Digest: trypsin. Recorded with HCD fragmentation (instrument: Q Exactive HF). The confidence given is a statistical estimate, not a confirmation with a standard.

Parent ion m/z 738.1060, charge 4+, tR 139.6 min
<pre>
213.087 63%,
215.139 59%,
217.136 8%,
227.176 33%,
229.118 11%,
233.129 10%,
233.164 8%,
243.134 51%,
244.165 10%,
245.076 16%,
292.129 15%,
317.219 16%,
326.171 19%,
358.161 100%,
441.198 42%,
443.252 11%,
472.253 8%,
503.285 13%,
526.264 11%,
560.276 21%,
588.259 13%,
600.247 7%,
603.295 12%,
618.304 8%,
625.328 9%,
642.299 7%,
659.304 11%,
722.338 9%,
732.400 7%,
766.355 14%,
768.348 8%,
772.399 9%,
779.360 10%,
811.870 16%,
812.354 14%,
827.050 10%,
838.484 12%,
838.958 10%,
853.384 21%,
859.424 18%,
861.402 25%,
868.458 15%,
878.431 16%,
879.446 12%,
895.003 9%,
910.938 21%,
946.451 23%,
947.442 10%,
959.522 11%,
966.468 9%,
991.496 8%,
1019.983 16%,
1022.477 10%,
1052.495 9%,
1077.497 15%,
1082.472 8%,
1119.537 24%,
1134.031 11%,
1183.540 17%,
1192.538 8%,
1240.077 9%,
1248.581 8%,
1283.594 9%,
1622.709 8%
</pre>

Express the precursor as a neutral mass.
First m/z − 1.00728, then × 4: 2948.395 Da.

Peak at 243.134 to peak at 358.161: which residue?
That is a gap of 115.027, so it matches aspartate (D) (residue mass 115.027).

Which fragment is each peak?
y3 = 317.219, y5 = 503.285, y6 = 618.304, y8 = 868.458, y11 = 1283.594, y11 2+ = 642.299, y13 2+ = 768.348, y14 = 1622.709, y14 2+ = 811.870, y15 2+ = 861.402, y16 2+ = 910.938, y17 2+ = 946.451, y18 2+ = 1019.983, y19 2+ = 1077.497, y20 2+ = 1134.031, y22 2+ = 1240.077, y22 3+ = 827.050, b2 = 243.134, b3 = 358.161, y9-NH3 = 966.468, a2 = 215.139, int PD = 213.087, int DL = 229.118, int ED = 245.076, int DLP = 326.171, int DLPD = 441.198, int PDLDFA = 659.304

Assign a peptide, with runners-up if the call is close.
{"LEDLPDLDFAVVSHDHYDHLDADAVK": "99%"}